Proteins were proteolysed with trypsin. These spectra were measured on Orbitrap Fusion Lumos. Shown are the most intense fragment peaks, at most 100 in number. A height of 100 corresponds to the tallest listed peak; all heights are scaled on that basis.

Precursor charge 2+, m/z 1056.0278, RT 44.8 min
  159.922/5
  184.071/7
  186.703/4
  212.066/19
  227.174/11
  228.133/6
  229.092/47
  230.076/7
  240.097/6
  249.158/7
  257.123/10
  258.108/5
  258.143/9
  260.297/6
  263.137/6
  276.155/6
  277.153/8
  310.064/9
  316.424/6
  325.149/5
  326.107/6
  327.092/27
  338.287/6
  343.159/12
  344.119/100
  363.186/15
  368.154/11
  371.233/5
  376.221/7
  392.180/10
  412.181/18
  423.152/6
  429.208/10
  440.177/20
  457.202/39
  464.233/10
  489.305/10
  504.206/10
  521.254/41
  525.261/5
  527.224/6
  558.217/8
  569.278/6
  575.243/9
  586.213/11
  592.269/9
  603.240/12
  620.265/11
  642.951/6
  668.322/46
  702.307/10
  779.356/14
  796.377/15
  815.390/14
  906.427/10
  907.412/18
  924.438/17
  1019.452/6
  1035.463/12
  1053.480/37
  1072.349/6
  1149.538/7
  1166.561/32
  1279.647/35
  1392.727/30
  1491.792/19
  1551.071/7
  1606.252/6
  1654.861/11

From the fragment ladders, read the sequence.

The precursor, m/z 1056.0278 with charge state 2+, has neutral mass 2110.041 Da.

Stepping through the y ions from the C-terminus, beginning from water plus a proton (19.018):
y2 276.155: +257.137 = a gap consistent with E + K, or R + T
y3 363.186: +87.031 = S
y4 464.233: +101.047 = T
y5 521.254: +57.021 = G
y6 668.322: +147.068 = F
y7 796.377: +128.055 = Q
y8 924.438: +128.061 = Q
y9 1053.480: +129.042 = E
y10 1166.561: +113.081 = L/I
y11 1279.647: +113.086 = L/I
y12 1392.727: +113.080 = L/I
y13 1491.792: +99.065 = V
y14 1654.861: +163.069 = Y
What is left from the last y ion to MH+: 456.19 = an unresolved gap

b ions in order from the N-terminus, measured from a proton (1.007):
b2 229.092: +228.085 = a gap consistent with M + P, or N + N
b3 344.119: +115.027 = D
b4 457.202: +113.083 = L/I
b5 620.265: +163.063 = Y

What the steps support is <gap 228.085>DLYVLLLEQQFGTS<gap 257.137>; they leave the rest open. Read L as L or I.

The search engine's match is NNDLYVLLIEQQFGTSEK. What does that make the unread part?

NN weighs 228.086, for the gap of 228.085.
EK weighs 257.138, for the gap of 257.137.
Peptide mass: 2110.058 Da (calculated).

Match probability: 99%
Labelled peaks:
| m/z | ion |
|---|---|
| 212.066 | b2-17 |
| 227.174 | int LL |
| 229.092 | b2 |
| 230.076 | int ND |
| 240.097 | int EQ-18 |
| 249.158 | int LY-28 |
| 257.123 | int QQ |
| 258.108 | int EQ |
| 258.143 | y2-18 |
| 263.137 | int YV |
| 276.155 | y2 |
| 277.153 | int LY |
| 326.107 | b3-18 |
| 327.092 | b3-17 |
| 343.159 | int NDL |
| 344.119 | b3 |
| 363.186 | y3 |
| 376.221 | int LYV |
| 392.180 | int DLY |
| 429.208 | a4 |
| 440.177 | b4-17 |
| 457.202 | b4 |
| 464.233 | y4 |
| 489.305 | int LYVL |
| 521.254 | y5 |
| 592.269 | a5 |
| 603.240 | b5-17 |
| 620.265 | b5 |
| 668.322 | y6 |
| 702.307 | b6-17 |
| 779.356 | y7-17 |
| 796.377 | y7 |
| 815.390 | b7-17 |
| 906.427 | y8-18 |
| 907.412 | y8-17 |
| 924.438 | y8 |
| 1035.463 | y9-18 |
| 1053.480 | y9 |
| 1149.538 | y10-17 |
| 1166.561 | y10 |
| 1279.647 | y11 |
| 1392.727 | y12 |
| 1491.792 | y13 |
| 1654.861 | y14 |